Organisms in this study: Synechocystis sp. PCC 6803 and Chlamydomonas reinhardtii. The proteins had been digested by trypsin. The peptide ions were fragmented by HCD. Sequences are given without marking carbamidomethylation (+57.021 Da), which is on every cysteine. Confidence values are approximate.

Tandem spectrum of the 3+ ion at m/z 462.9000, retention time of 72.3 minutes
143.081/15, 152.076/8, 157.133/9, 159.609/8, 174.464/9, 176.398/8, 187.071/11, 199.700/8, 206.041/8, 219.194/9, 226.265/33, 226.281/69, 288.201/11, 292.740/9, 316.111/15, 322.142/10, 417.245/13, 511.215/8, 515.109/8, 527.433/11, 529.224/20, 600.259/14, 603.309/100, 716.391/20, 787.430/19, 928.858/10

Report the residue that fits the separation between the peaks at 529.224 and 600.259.
The spacing of 71.035 matches alanine (A), whose residue mass is 71.037.

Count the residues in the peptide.
A total of 14 residues.

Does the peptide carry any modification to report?
None.

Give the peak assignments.
603.309 y5
529.224 b6
716.391 y6
787.430 y7
316.111 ADE internal
143.081 b2
600.259 b7
417.245 y3
187.071 AD internal
288.201 y2
511.215 b6-H2O

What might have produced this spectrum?
AADEAAAALGEELR
Conf.: 0.99

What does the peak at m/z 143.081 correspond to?
The ion b2 gives the peak at m/z 143.081; it corresponds to the first 2 residues (AA), charge 1+.